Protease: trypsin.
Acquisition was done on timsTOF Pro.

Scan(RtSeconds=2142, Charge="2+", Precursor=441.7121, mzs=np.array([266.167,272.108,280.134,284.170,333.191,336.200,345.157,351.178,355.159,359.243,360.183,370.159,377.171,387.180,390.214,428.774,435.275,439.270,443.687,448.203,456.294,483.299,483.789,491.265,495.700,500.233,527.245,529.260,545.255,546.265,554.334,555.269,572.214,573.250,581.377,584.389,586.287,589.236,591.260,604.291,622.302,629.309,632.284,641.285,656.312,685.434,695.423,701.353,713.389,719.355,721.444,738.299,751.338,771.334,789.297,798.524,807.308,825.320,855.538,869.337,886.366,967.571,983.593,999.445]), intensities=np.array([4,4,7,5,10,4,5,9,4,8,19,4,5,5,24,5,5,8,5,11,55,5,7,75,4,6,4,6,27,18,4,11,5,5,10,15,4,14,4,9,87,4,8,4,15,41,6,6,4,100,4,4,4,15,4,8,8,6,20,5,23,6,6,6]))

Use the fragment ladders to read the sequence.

Precursor at m/z 441.7121 and 2+, hence neutral mass 881.410 Da.

y ions in order from the C-terminus, measured from water plus a proton (19.018):
y2 333.191: +314.173 = a gap that fits K + W (order open)
y3 390.214: +57.023 = G
y4 491.265: +101.051 = T
y5 622.302: +131.037 = M
y6 719.355: +97.053 = P
End of the y ladder to MH+: 163.06 = Y

Together the steps give YPMTG(314.173 Da), with each open stretch written as its mass.

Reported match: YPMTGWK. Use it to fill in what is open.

The gap of 314.173 is WK, calculated 314.174.
The whole peptide comes to 881.411 Da, against 881.410 measured.

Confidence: 99%
Fragment assignments:
m/z 333.19: y2
m/z 345.16: internal TGW
m/z 351.18: y6-H2O++
m/z 360.18: y6++
m/z 390.21: y3
m/z 491.27: y4
m/z 573.25: internal PMTGW
m/z 604.29: y5-H2O
m/z 622.30: y5
m/z 719.36: y6